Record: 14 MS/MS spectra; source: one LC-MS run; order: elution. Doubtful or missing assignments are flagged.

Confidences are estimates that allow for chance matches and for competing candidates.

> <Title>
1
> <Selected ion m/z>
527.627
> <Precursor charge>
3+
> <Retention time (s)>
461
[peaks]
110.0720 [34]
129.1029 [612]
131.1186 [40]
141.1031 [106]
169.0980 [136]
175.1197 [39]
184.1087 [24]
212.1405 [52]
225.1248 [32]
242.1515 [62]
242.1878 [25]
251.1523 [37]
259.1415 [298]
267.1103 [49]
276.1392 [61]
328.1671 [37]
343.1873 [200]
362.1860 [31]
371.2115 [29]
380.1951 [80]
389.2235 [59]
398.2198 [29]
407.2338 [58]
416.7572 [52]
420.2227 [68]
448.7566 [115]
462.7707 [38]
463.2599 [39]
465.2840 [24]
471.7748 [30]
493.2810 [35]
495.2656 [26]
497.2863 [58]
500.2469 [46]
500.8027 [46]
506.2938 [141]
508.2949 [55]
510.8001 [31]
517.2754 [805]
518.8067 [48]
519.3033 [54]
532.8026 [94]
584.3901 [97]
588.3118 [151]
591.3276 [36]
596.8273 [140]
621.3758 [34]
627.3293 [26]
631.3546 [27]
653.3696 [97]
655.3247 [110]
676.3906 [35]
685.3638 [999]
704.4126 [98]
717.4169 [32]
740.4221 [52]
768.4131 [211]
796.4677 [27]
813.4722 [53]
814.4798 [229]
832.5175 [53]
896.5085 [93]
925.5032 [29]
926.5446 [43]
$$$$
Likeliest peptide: M(+15.99)KLHELKPAPGSTR
Posterior probability: 99%
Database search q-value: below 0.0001
Observed mass: 1579.859 Da
Residues the ladder does not order: H4-E5, G11-T13
Marked peaks: y1 (175.1197), y4 (420.2227), y5 (517.2754), y5^2 (259.1415), y6 (588.3118), y7 (685.3638), y7^2 (343.1873), y8^2 (407.2338), y9 (926.5446), y11^2 (596.8273), y11^3 (398.2198), y12^2 (653.3696), y13^2 (717.4169), b2 (276.1392), b3 (389.2235), b5 (655.3247), b5^2 (328.1671), b6 (768.4131), b7 (896.5085), b7^2 (448.7566), b8^2 (497.2863), b9^2 (532.8026), y5-NH3 (500.2469), b2-CH4SO (212.1405), b3-H2O (371.2115), b5-CH4SO (591.3276), b6-CH4SO (704.4126), a5 (627.3293), precursor-CH4SO^3 (506.2938), internal PA-CO (141.1031), internal PA (169.0980), internal KL (242.1878), internal LH (251.1523), internal HE (267.1103), internal LHE-H2O (362.1860), internal LHE (380.1951), internal LHEL (493.2810), immonium H (110.0720)

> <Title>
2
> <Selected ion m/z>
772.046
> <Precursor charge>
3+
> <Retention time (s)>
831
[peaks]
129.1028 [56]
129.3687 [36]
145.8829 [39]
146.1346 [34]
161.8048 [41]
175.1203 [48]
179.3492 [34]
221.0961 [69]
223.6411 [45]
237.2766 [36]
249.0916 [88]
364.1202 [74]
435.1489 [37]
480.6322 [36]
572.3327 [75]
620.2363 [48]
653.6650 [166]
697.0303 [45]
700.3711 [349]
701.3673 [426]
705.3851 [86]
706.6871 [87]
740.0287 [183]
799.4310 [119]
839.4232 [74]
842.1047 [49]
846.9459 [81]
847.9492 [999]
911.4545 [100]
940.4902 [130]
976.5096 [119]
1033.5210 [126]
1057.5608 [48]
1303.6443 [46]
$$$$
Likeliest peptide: M(+15.99)TDAGQPPQAEATRQDVLGANK
Posterior probability: 60%
Observed mass: 2313.116 Da
Marked peaks: y15^2 (799.4310), y16^2 (847.9492), y18^2 (940.4902), y20^2 (1033.5210), b2 (249.0916), b3 (364.1202), b6 (620.2363), y1-H2O (129.1028), a2 (221.0961)

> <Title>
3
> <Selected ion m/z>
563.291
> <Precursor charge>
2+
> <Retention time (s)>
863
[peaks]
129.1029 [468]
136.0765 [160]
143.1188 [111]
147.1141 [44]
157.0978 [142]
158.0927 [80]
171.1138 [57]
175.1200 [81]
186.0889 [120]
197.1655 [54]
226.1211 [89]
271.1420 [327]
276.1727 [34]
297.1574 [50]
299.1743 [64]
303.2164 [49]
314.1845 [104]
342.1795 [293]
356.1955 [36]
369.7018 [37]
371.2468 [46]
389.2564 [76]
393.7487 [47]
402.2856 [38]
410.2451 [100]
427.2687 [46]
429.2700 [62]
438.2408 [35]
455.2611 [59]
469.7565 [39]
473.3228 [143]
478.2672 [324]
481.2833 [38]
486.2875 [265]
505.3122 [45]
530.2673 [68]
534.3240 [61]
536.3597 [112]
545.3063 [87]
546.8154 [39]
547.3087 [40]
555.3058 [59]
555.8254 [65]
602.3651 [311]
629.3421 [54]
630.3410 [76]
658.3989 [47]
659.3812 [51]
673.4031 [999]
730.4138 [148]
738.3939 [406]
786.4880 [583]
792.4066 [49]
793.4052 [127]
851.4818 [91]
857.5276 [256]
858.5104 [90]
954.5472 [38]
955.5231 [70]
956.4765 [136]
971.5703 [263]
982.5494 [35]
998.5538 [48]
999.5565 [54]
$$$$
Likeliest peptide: AVYYVNGPSR
Posterior probability: 90%
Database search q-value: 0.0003
Observed mass: 1124.567 Da
Residues the ladder does not order: A1-V2, N6-S9
Marked peaks: y1 (175.1200), y5 (530.2673), y6 (629.3421), y7 (792.4066), b2 (171.1138), y1-NH3 (158.0927), y3-NH3 (342.1795), a2 (143.1188), immonium Y (136.0765)

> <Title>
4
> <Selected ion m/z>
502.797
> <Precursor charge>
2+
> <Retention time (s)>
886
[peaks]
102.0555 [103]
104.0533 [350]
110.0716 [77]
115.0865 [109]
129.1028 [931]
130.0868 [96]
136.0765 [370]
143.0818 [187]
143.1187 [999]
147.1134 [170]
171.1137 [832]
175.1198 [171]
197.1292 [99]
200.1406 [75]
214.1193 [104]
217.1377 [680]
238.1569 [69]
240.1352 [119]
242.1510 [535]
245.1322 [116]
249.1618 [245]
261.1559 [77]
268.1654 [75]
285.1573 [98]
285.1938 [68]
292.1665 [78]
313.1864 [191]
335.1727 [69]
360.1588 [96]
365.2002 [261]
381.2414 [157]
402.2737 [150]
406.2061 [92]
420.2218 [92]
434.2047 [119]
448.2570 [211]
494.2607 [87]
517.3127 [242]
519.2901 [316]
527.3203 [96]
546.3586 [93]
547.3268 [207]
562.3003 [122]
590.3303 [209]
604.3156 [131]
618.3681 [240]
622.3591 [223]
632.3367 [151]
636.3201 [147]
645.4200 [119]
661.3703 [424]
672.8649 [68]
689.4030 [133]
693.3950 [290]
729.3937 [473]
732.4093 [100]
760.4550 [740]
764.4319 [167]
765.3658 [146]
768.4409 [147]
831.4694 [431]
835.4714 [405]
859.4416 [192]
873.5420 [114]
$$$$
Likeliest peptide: MIDVAKISK
Posterior probability: 98%
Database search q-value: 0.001
Observed mass: 1003.579 Da
Residues the ladder does not order: A5-S8
Marked peaks: y1 (147.1134), y5 (546.3586), y7 (760.4550), y8 (873.5420), b2 (245.1322), b3 (360.1588), y1-H2O (129.1028), y1-NH3 (130.0868), a2 (217.1377), immonium M (104.0533)
Probably co-isolated: AVAAAGYKVVG, 2+, precursor 503.29. Ions: b2 (171.1137), b3 (242.1510), b4 (313.1864), y4 (402.2737), y6 (622.3591), y7 (693.3950), b8 (732.4093), y8 (764.4319), b9 (831.4694), y9 (835.4714)

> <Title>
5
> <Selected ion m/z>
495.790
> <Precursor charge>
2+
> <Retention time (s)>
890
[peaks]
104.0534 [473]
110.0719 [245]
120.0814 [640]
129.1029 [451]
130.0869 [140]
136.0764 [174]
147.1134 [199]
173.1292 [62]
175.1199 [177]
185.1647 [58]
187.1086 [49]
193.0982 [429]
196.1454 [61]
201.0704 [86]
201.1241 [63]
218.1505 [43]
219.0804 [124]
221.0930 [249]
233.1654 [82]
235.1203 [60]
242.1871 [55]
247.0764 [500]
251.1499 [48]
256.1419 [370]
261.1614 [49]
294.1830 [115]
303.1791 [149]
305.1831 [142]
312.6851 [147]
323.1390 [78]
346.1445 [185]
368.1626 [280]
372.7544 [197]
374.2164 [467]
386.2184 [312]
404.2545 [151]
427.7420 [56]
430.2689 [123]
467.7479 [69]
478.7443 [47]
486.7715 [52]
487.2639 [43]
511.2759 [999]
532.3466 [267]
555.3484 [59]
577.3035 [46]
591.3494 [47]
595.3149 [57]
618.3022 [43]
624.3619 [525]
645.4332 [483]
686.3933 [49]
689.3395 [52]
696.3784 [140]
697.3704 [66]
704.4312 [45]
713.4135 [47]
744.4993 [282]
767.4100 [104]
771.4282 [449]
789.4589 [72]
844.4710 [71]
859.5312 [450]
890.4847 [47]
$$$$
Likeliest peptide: MDVLKVSAK
Posterior probability: 99%
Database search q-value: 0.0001
Observed mass: 989.565 Da
Residues the ladder does not order: none
Marked peaks: y1 (147.1134), y2 (218.1505), y3 (305.1831), y4 (404.2545), y5 (532.3466), y6 (645.4332), y7 (744.4993), y7^2 (372.7544), y8 (859.5312), y8^2 (430.2689), b2 (247.0764), b3 (346.1445), b6 (686.3933), b8 (844.4710), y1-H2O (129.1029), y1-NH3 (130.0869), y2-NH3 (201.1241), a2 (219.0804), immonium M (104.0534)
Probably co-isolated: GYFLHAGAR, 2+, precursor 496.26. Ions: y1 (175.1199), b2 (221.0930), y3 (303.1791), b3 (368.1626), y4 (374.2164), y5 (511.2759), b5 (618.3022), y6 (624.3619), b6 (689.3395), y7 (771.4282)

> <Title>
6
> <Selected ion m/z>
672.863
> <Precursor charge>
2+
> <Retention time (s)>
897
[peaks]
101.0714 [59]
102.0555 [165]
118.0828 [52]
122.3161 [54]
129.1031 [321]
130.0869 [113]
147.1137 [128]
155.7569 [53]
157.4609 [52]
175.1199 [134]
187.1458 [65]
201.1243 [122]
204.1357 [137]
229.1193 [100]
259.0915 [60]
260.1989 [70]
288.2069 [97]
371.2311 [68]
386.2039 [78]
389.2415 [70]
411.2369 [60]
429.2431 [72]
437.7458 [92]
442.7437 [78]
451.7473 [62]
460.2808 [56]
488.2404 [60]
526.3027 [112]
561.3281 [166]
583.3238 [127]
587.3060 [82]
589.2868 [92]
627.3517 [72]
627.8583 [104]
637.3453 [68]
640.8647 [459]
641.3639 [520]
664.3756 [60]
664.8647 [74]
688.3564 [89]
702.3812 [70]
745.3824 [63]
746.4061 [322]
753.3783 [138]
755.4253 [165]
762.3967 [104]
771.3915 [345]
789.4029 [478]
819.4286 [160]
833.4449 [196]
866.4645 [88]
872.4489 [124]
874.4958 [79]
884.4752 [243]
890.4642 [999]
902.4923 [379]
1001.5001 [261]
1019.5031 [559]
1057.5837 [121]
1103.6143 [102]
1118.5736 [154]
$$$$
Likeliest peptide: MRTILM(+15.99)GPPGAGK
Posterior probability: 75%
Alternatives: M(+15.99)RTILMGPPGAGK, probability 15%
Same sequence; the site is what is uncertain.
Observed mass: 1343.711 Da
Marked peaks (best match): y1 (147.1137), y2 (204.1357), y5 (429.2431), y6 (526.3027), y7 (583.3238), y11 (1057.5837), b6 (762.3967), b7 (819.4286), y1-H2O (129.1031), y1-NH3 (130.0869), b6-NH3 (745.3824), b7-CH4SO (755.4253), precursor-CH4SO^2 (640.8647), precursor-CH4SO^2 13C (641.3639)

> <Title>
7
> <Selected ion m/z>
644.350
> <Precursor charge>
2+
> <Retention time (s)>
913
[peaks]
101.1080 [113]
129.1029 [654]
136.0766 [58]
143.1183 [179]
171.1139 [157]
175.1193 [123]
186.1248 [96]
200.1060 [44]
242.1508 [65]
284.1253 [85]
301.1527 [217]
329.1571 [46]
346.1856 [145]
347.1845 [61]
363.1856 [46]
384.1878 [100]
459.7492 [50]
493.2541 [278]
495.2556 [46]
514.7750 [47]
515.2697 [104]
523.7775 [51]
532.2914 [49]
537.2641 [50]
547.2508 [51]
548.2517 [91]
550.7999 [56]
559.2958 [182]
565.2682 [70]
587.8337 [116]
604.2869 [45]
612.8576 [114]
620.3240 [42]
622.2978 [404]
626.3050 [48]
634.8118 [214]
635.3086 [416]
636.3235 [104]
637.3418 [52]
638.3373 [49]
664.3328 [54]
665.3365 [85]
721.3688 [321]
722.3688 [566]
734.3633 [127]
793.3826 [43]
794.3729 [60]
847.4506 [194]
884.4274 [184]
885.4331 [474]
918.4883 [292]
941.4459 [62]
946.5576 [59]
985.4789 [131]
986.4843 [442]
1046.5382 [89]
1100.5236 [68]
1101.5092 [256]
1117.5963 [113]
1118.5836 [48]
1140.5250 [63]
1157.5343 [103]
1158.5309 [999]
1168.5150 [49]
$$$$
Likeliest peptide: GIAQALNEKGMR
Posterior probability: 99%
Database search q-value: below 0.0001
Observed mass: 1286.685 Da
Residues the ladder does not order: G1-I2, E8-K9, G10-M11
Marked peaks: y1 (175.1193), y3 (363.1856), y5 (620.3240), y6 (734.3633), y7 (847.4506), y8 (918.4883), y8^2 (459.7492), y9 (1046.5382), y9^2 (523.7775), y10 (1117.5963), y10^2 (559.2958), b2 (171.1139), b3 (242.1508), y9-H2O^2 (514.7750), y9-NH3^2 (515.2697), a2 (143.1183), immonium K (101.1080)
Probably co-isolated: KGDTYVEFGGGR, 2+, precursor 643.31. Ions: b2 (186.1248), b3 (301.1527), y4 (346.1856), y5 (493.2541), b5 (565.2682), y6 (622.2978), b6 (664.3328), y7 (721.3688), b7 (793.3826), y8 (884.4274), y9 (985.4789), y11 (1157.5343)

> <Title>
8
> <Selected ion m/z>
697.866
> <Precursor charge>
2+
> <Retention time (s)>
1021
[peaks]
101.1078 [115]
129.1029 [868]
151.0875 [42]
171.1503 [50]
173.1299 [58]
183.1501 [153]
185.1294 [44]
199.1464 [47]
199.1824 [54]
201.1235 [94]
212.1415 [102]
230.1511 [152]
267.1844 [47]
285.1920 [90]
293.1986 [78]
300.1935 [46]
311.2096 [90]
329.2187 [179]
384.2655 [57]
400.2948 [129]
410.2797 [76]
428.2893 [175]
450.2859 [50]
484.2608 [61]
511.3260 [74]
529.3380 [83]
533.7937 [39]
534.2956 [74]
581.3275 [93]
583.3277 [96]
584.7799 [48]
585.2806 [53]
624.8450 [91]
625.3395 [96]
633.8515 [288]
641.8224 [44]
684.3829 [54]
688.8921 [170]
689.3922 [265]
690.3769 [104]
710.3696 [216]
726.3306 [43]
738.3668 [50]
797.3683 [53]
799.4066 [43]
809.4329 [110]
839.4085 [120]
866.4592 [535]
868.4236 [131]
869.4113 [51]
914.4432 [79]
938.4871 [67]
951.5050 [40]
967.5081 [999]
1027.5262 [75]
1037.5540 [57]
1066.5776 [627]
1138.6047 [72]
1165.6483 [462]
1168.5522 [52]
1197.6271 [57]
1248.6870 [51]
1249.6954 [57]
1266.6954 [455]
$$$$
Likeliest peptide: LLGDKAAYEGMAR
Posterior probability: 90%
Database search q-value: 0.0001
Observed mass: 1393.717 Da
Residues the ladder does not order: G3-A6, Y8-R13
Marked peaks: y6 (726.3306), y7 (797.3683), y11 (1168.5522), y11^2 (584.7799), b6-NH3 (581.3275), a2 (199.1824), immonium K (101.1078), y11^2 13C (585.2806)
Probably co-isolated: KTVVTGVEMFRK, 2+, precursor 697.90. Ions: b2 (230.1511), b3 (329.2187), b4 (428.2893), y3 (450.2859), b5 (529.3380), y5 (710.3696), y6 (809.4329), y7 (866.4592), y8 (967.5081), y9 (1066.5776), y11 (1266.6954)

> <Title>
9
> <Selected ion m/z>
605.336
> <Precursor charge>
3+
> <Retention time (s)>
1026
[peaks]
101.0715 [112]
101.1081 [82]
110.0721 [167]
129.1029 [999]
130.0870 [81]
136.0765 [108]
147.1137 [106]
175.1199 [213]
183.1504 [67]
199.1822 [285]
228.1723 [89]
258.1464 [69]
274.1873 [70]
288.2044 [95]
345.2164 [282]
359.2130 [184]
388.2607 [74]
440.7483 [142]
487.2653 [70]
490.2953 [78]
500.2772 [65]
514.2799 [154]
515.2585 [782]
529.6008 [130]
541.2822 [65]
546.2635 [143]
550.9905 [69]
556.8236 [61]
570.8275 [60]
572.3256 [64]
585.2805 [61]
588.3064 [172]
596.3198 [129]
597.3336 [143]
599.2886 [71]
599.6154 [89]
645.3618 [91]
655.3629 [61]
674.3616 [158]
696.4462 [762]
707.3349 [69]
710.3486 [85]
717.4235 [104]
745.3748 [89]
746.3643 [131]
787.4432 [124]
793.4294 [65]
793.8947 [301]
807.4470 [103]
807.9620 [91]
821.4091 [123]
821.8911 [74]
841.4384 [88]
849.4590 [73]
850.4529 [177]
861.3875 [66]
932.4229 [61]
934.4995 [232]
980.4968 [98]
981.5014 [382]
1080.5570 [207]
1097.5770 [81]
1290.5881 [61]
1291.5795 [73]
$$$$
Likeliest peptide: LVRNPHYFLKDAQGR
Posterior probability: 90%
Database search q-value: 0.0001
Observed mass: 1812.986 Da
Residues the ladder does not order: L1-H6, D11-G14
Marked peaks: y1 (175.1199), y5 (546.2635), y6 (674.3616), y7 (787.4432), y8 (934.4995), y9 (1097.5770), b6 (717.4235), b6^2 (359.2130), b7^2 (440.7483), b8^2 (514.2799), b9^2 (570.8275), y9-NH3 (1080.5570), immonium Q (101.0715), immonium K (101.1081), immonium H (110.0721), immonium Y (136.0765)

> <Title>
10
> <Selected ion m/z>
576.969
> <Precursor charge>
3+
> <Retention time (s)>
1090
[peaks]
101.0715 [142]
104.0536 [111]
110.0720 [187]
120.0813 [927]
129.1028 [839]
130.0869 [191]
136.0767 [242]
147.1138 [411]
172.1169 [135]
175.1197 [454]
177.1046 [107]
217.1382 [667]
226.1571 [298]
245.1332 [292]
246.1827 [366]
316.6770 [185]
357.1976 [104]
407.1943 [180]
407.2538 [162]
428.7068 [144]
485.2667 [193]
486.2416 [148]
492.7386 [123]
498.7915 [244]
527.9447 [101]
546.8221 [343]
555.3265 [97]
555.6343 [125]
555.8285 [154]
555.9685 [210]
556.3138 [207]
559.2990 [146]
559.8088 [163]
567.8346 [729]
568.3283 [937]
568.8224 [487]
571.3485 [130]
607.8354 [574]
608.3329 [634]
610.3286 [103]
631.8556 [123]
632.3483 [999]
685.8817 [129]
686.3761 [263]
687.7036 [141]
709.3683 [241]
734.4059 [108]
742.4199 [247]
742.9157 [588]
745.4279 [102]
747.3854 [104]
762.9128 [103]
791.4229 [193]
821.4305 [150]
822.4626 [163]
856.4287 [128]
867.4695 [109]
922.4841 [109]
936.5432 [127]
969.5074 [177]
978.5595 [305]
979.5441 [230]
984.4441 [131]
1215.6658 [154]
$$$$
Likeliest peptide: FGYKNVM(+15.99)QIPKMEK
Posterior probability: 99%
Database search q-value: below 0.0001
Observed mass: 1727.885 Da
Residues the ladder does not order: Y3-V6, P10-K11, M12-E13
Marked peaks: y1 (147.1138), y3 (407.1943), y5 (632.3483), y5^2 (316.6770), y6 (745.4279), y12^2 (762.9128), y13^2 (791.4229), y13^3 (527.9447), b6 (709.3683), b7^2 (428.7068), b8 (984.4441), b8^2 (492.7386), y1-H2O (129.1028), y1-NH3 (130.0869), a2 (177.1046), precursor-CH4SO^3 (555.6343), internal PKM (357.1976), internal M(+15.99)QIP (486.2416), immonium Q (101.0715), immonium M (104.0536), immonium F (120.0813), immonium Y (136.0767), precursor-CH4SO^3 13C (555.9685)

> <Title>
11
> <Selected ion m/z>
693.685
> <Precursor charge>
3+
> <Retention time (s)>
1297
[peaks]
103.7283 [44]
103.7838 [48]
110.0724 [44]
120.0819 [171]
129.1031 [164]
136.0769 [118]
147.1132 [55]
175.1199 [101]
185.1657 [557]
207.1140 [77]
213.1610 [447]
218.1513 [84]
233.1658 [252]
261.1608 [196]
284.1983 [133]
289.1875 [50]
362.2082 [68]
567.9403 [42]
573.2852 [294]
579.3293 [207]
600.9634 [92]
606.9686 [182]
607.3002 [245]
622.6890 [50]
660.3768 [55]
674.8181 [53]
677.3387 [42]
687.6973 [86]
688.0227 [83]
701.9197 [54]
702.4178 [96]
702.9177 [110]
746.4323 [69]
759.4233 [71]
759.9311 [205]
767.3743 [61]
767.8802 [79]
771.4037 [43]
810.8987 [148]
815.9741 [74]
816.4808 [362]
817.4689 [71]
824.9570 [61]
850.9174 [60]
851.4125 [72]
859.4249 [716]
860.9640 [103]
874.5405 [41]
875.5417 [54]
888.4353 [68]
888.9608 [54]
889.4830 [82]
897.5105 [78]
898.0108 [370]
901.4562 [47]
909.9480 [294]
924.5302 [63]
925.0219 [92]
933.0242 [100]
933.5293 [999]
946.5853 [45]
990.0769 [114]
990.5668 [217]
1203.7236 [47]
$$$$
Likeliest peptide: FLTPSGKYEFYSQRAER
Posterior probability: 90%
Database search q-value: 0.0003
Observed mass: 2078.033 Da
Residues the ladder does not order: F1-L2, G6-K7, Y8-A15
Marked peaks: y1 (175.1199), y10^2 (674.8181), y12^2 (767.3743), y13^2 (810.8987), y14^2 (859.4249), y14^3 (573.2852), y15^2 (909.9480), y15^3 (606.9686), b2 (261.1608), b3 (362.2082), b15^2 (888.4353), y14-NH3^2 (850.9174), a2 (233.1658), immonium F (120.0819), immonium Y (136.0769), y15^3 13C (607.3002), y12^2 13C (767.8802), y14-NH3^2 13C (851.4125)

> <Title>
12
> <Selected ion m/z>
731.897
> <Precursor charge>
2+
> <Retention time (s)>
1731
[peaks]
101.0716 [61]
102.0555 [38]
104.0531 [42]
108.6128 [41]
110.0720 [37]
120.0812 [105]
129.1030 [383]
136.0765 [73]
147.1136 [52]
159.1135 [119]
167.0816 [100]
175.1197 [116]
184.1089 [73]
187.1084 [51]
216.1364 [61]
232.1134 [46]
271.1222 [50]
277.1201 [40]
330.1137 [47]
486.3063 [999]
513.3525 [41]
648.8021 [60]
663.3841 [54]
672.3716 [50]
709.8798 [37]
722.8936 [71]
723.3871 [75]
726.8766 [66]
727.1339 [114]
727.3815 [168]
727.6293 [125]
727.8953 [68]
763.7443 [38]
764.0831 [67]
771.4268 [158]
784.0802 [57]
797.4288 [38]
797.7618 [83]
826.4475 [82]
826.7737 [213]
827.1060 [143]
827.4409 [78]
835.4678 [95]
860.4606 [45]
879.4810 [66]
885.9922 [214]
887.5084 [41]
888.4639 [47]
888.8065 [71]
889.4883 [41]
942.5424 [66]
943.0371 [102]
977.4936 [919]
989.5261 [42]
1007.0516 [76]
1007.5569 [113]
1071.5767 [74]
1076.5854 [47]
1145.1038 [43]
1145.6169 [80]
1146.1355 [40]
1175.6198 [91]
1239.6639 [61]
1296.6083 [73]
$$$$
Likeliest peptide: MRVSQLFDPTLR
Posterior probability: 90%
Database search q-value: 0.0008
Observed mass: 1461.779 Da
Residues the ladder does not order: M1-V3, Q5-D8, P9-L11
Marked peaks: y1 (175.1197), y4 (486.3063), y8 (989.5261), y9 (1076.5854), b8 (977.4936), b2-NH3 (271.1222), precursor-H2O^2 (722.8936), precursor-NH3^2 (723.3871), immonium Q (101.0716), immonium M (104.0531), immonium F (120.0812)

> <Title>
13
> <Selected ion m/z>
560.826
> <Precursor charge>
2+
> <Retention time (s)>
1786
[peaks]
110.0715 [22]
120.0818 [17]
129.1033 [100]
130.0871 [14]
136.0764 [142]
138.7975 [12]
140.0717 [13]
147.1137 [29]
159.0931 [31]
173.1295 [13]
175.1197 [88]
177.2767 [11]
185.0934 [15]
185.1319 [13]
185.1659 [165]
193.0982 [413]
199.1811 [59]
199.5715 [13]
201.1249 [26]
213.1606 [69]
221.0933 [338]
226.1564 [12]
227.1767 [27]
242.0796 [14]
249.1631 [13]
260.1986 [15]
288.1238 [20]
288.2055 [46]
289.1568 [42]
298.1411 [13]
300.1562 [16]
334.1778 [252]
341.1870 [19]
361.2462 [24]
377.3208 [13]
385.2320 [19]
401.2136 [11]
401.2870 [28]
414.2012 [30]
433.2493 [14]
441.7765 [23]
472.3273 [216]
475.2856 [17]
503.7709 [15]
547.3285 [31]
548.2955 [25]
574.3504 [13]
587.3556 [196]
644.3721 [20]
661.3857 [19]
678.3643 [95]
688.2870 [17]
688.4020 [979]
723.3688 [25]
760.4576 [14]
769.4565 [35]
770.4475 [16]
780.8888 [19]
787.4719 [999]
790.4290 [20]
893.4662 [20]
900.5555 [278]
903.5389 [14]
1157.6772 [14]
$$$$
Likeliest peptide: GYIVTDALLR
Posterior probability: 99%
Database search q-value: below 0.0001
Observed mass: 1119.637 Da
Residues the ladder does not order: G1-Y2
Marked peaks: y1 (175.1197), y2 (288.2055), y3 (401.2870), y4 (472.3273), y5 (587.3556), y6 (688.4020), y7 (787.4719), y8 (900.5555), b2 (221.0933), b3 (334.1778), b4 (433.2493), y7-H2O (769.4565), y7-NH3 (770.4475), y7-H2O^2 (385.2320), y8-H2O^2 (441.7765), a2 (193.0982), internal VT-CO (173.1295), internal IV-CO (185.1659), internal LL-CO (199.1811), internal VT (201.1249), internal IV (213.1606), internal LL (227.1767), internal DAL (300.1562), immonium Y (136.0764)

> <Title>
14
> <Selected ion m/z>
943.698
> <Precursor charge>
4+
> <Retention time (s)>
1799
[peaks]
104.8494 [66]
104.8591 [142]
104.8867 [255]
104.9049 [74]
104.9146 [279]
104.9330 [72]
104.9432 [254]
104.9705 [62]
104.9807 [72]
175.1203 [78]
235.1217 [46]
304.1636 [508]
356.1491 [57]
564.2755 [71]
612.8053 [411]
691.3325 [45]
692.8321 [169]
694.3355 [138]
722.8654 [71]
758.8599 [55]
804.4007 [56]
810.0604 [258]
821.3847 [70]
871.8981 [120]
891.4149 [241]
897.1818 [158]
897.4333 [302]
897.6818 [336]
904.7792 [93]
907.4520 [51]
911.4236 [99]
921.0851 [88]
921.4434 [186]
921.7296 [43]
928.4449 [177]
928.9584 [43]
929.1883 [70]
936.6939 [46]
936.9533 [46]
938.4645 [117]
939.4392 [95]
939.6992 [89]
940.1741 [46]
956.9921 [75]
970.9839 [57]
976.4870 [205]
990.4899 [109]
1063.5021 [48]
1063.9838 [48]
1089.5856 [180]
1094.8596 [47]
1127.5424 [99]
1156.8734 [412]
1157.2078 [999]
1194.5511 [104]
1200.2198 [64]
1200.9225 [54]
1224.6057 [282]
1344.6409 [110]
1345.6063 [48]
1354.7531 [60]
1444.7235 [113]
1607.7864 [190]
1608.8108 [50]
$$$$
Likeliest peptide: GEPLFPRVDMSDWVSREEAGEPARPAAGSGSGGDER
Posterior probability: 60%
Observed mass: 3770.763 Da
Marked peaks: y1 (175.1203), y2 (304.1636), y15^2 (692.8321), y18^2 (821.3847), y24^3 (810.0604), y27^3 (921.0851), y34^4 (897.1818), b12 (1344.6409), b16^2 (936.9533), b21^2 (1194.5511), b24^3 (904.7792), b34^3 (1156.8734), y22-NH3^2 (1063.5021), b16-NH3^2 (928.4449), precursor-NH3^4 (939.4392), y34^4 13C (897.4333), y34^4 13C2 (897.6818), b34^3 13C (1157.2078)

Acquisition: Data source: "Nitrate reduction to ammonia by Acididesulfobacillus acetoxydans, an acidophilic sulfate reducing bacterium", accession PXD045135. Taxon: Acididesulfobacillus acetoxydans. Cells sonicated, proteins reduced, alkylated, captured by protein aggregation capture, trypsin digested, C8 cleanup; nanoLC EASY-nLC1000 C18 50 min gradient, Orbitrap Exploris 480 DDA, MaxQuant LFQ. The sample: strain: DSM 29876; material: cells; medium: anoxic basal medium with glycerol and yeast extract; time: mid-exponential phase; treatment: sulfate as electron acceptor (20 mM sulfate). Enzymatic digestion was performed using trypsin. Recorded with HCD fragmentation (instrument: Orbitrap Exploris 480).